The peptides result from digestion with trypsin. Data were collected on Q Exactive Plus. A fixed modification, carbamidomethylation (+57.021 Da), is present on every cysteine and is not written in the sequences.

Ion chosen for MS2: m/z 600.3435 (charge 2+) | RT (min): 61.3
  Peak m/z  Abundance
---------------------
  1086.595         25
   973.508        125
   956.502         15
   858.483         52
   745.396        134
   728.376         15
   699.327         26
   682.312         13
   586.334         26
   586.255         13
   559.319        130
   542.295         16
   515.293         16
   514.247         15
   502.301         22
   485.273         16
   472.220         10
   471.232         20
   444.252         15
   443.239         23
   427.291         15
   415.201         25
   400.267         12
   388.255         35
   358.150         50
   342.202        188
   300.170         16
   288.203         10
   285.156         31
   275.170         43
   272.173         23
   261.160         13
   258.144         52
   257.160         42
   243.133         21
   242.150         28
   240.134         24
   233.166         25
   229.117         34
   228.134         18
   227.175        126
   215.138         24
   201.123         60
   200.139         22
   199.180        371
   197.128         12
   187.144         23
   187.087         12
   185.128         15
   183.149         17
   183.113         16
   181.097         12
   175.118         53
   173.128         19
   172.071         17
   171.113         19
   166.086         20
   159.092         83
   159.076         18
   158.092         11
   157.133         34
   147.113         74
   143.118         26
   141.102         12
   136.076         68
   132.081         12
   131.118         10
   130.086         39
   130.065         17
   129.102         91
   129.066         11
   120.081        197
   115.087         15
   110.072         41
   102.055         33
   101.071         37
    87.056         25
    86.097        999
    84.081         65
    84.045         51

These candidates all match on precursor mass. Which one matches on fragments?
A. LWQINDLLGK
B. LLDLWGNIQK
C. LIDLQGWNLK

Answer: B (LLDLWGNIQK). Matched b and y ion counts: 3 for A, 11 for B and 7 for C.

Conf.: firm
Peaks accounted for:
84.045 → imm Q-NH3
84.081 → imm K-NH3
86.097 → imm L/I
87.056 → imm N
101.071 → imm Q
129.102 → y1-H2O
130.086 → y1-NH3
147.113 → y1
159.092 → imm W
172.071 → internal GN
199.180 → a2
200.139 → internal NI-CO
201.123 → internal LD-CO
227.175 → b2
228.134 → internal NI
229.117 → internal LD
242.150 → internal IQ
257.160 → y2-H2O
258.144 → y2-NH3
272.173 → internal LW-CO
275.170 → y2
285.156 → internal GNI
300.170 → internal LW
342.202 → b3
358.150 → internal WGN
388.255 → y3
471.232 → internal LWGN
472.220 → internal DLWG
485.273 → y4-NH3
502.301 → y4
542.295 → y5-NH3
559.319 → y5
728.376 → y6-NH3
745.396 → y6
858.483 → y7
973.508 → y8
1086.595 → y9